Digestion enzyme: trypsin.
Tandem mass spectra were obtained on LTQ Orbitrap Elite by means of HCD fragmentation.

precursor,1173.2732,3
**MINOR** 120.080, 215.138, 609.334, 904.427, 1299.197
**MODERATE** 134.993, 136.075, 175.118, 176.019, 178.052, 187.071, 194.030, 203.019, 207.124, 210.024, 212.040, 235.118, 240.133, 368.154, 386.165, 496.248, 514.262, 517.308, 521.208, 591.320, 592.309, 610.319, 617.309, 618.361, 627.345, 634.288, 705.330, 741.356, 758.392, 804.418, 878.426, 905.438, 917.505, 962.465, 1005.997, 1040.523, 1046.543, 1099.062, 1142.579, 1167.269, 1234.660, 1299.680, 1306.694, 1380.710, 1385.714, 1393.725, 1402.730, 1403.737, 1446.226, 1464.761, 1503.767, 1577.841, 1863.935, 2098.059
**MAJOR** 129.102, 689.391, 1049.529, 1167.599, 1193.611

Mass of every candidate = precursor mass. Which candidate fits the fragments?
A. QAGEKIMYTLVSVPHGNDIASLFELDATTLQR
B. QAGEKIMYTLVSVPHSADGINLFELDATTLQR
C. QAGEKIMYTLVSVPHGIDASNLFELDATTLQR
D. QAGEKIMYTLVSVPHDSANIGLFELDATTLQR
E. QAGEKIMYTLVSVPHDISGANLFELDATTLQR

A, QAGEKIMYTLVSVPHGNDIASLFELDATTLQR. b and y ions that find a matching peak: 24 for A, 22 for B, 22 for C, 22 for D and 22 for E.

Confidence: near certain
Peak annotations: 120.080 (imm. F); 136.075 (imm. Y); 175.118 (y1); 187.071 (GE internal); 207.124 (PH-CO internal); 215.138 (TL internal); 235.118 (PH internal); 368.154 (b4-H2O); 386.165 (b4); 496.248 (b5-H2O); 514.262 (b5); 517.308 (y4); 521.208 (PHGND internal); 609.334 (b6-H2O); 610.319 (b6-NH3); 618.361 (y5); 627.345 (b6); 634.288 (PHGNDI internal); 689.391 (y6); 741.356 (b7-NH3); 758.392 (b7); 804.418 (y7); 904.427 (b8-NH3); 905.438 (b8-NH3 isotope); 917.505 (y8); 962.465 (b18-NH3²⁺); 1040.523 (y19-H2O²⁺); 1046.543 (y9); 1049.529 (y19²⁺); 1099.062 (y20²⁺); 1142.579 (y21²⁺); 1167.269 (precursor-H2O³⁺); 1167.599 (precursor-NH3³⁺); 1193.611 (y10); 1234.660 (b11); 1306.694 (y11); 1380.710 (y25²⁺); 1393.725 (y12); 1402.730 (b13-H2O); 1403.737 (b13-NH3); 1446.226 (y26²⁺); 1464.761 (y13); 1577.841 (y14); 1863.935 (y17); 2098.059 (y19)